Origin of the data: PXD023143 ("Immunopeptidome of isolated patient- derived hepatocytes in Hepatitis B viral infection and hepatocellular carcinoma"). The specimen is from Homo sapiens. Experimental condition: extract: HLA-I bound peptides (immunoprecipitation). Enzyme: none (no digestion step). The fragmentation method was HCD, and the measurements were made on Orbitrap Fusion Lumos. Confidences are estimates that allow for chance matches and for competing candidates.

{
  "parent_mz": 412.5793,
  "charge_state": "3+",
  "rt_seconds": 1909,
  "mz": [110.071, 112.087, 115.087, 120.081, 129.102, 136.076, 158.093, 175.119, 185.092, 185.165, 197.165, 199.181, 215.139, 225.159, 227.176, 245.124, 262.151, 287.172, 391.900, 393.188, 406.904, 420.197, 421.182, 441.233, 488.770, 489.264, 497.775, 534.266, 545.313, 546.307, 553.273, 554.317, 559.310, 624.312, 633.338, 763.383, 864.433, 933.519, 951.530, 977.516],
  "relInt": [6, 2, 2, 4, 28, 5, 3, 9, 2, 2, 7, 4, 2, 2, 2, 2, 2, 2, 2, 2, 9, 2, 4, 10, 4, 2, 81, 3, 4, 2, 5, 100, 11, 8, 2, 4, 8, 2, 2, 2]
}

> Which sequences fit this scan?
KLLTRAGSFSR
Reliability: confident, 99%

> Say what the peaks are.
112.087 = immonium R-NH3, 120.081 = immonium F, 158.093 = y1-NH3, 175.119 = y1, 199.181 = int LL-CO, 215.139 = int LT, 225.159 = b2-NH3, 227.176 = int LL, 245.124 = y2-NH3, 262.151 = y2, 406.904 = p-NH3 3+, 441.233 = y8 2+, 488.770 = y9-H2O 2+, 489.264 = y9-NH3 2+, 497.775 = y9 2+, 545.313 = y10-H2O 2+, 553.273 = y5, 554.317 = y10 2+, 624.312 = y6, 763.383 = y7-NH3, 864.433 = y8-NH3, 977.516 = y9-NH3

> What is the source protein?
Cytochrome b-c1 complex subunit 2, mitochondrial (UQCRC2, P22695), residues 2 to 12.

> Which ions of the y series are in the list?
y1, y2, y5, y6, y8, y9 and y10.

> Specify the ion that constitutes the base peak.
The ion at m/z 554.317 is y10 2+, corresponding to the last 10 residues (LLTRAGSFSR), charge 2+.

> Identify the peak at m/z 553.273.
The peak at m/z 553.273 is the ion y5, which here means the last 5 residues (GSFSR), charge 1+.